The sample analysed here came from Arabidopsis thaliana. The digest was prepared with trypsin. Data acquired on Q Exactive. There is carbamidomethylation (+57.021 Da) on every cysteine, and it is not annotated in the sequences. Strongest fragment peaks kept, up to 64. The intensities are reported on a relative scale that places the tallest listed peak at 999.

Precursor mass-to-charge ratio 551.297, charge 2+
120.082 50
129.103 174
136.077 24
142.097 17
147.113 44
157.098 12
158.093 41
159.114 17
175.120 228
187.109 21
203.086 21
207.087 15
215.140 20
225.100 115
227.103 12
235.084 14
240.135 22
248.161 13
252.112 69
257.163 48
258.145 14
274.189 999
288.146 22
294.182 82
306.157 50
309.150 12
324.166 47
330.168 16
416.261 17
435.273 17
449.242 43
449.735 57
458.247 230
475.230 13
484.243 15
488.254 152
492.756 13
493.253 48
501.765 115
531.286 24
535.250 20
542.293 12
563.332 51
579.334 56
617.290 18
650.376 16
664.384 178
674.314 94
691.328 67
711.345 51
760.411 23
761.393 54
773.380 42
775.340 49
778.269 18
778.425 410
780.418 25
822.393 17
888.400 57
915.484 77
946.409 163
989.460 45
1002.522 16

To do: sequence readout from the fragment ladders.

In neutral form, the 2+ precursor at m/z 551.297 has a mass of 1100.579 Da.

Reading from the C-terminal end, the y series starts at water plus a proton (19.018):
y1 175.120: +156.102 = R
y3 435.273: +260.153 = a gap consistent with F + L/I
y4 563.332: +128.059 = Q
y5 664.384: +101.052 = T
y6 778.425: +114.041 = N
y7 915.484: +137.059 = H
y8 1002.522: +87.038 = S
Delta (MH+ - last y): 99.06 = V

b series (read from the N-terminus; start 1.007, a proton):
b2 187.109: +186.102 = a gap consistent with S + V
b3 324.166: +137.057 = H

These singly charged ions give only part of the sequence: VSHNTQ[gap 260.153]R.

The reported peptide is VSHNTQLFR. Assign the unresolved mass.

LF weighs 260.152, for the gap of 260.153.
Total: 1100.573 Da calculated, 1100.579 Da from the precursor.

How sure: near certain, 99%
Ion assignments: y1+ at 175.120, y3+ at 435.273, y4+ at 563.332, y5+ at 664.384, y6+ at 778.425, y7+ at 915.484, y7++ at 458.247, y8+ at 1002.522, y8++ at 501.765, b2+ at 187.109, b3+ at 324.166, y1-NH3+ at 158.093, y6-H2O+ at 760.411, y6-NH3+ at 761.393, y7-H2O++ at 449.242, y7-NH3++ at 449.735, y8-H2O++ at 492.756, y8-NH3++ at 493.253, b3-H2O+ at 306.157, a2+ at 159.114, prec-H2O++ at 542.293, imm F at 120.082